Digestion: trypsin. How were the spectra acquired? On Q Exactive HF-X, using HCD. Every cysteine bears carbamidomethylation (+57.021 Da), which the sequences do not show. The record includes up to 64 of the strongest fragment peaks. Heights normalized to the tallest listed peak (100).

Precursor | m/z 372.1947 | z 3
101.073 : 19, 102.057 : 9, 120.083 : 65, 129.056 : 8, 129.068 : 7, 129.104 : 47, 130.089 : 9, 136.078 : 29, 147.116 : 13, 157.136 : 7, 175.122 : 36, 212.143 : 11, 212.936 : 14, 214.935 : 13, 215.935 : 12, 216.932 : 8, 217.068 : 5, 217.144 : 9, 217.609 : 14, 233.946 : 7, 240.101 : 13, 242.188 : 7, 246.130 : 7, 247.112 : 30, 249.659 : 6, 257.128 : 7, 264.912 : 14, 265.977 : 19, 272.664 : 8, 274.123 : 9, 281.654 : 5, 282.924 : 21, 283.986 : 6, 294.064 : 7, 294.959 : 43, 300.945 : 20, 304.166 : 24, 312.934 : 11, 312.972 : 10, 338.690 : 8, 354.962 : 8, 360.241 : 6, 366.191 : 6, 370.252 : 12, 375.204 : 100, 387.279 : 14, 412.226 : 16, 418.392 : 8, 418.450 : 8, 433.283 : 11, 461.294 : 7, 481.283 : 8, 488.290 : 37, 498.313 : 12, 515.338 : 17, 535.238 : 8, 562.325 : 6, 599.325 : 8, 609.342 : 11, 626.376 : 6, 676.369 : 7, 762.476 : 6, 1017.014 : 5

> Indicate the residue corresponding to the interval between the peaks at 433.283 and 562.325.
Delta = 129.042; match: glutamate (E) (residue mass 129.043).

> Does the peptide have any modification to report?
No modifications to list.

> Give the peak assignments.
147.116 [y1 +K], 433.283 [y4 +GTK], 217.144 [y4 2+], 562.325 [y5 +E], 676.369 [y6 +N], 338.690 [y6 2+], 412.226 [y7 2+ +F], 129.104 [y1-H2O], 130.089 [y1-NH3], 272.664 [y5-H2O 2+], 274.123 [b2-H2O], 535.238 [b4-H2O], 101.073 [a1], 366.191 [prec-H2O 3+], 102.057 [imm E], 120.083 [imm F], 136.078 [imm Y]

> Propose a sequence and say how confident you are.
#1 QYFNEGTKK - confident

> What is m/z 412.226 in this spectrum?
At m/z 412.226 the ion is y7 2+, which denotes the last 7 residues (FNEGTKK), charge 2+.